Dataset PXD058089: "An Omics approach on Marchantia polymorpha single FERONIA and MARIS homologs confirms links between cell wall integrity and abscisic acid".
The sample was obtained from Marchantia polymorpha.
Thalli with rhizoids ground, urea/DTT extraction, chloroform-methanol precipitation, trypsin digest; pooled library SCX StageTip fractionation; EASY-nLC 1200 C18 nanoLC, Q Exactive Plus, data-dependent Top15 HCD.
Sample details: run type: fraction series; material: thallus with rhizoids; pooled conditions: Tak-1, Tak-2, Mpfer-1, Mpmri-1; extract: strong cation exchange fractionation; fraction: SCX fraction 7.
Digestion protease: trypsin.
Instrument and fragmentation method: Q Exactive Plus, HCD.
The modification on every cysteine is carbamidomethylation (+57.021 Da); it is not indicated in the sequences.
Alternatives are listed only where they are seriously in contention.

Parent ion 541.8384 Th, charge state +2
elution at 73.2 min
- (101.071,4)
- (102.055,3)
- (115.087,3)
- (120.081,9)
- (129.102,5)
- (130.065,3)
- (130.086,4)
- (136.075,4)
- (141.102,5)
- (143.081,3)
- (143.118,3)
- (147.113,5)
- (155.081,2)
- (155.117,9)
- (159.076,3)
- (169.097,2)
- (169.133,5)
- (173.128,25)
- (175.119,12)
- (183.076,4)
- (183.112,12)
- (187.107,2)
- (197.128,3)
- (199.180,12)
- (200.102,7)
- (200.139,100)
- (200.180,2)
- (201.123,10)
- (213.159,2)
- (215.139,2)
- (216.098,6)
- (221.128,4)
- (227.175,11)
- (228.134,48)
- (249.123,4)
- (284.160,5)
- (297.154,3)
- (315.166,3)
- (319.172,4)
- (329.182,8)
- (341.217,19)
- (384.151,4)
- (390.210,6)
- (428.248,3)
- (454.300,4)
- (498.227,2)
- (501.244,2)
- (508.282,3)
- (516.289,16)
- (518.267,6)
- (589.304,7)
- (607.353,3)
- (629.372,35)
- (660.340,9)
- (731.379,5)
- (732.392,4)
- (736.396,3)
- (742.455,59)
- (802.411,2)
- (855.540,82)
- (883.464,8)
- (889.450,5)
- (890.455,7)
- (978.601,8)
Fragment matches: 200.139 a2, 855.540 y7, 742.455 y6, 228.134 b2, 629.372 y5, 341.217 b3, 516.289 y4, 199.180 internal II-CO, 175.119 y1, 227.175 internal II, 101.071 Q immonium, 454.300 b4
Best match: NIILLNQVR (75%); or another sequence or form (25%)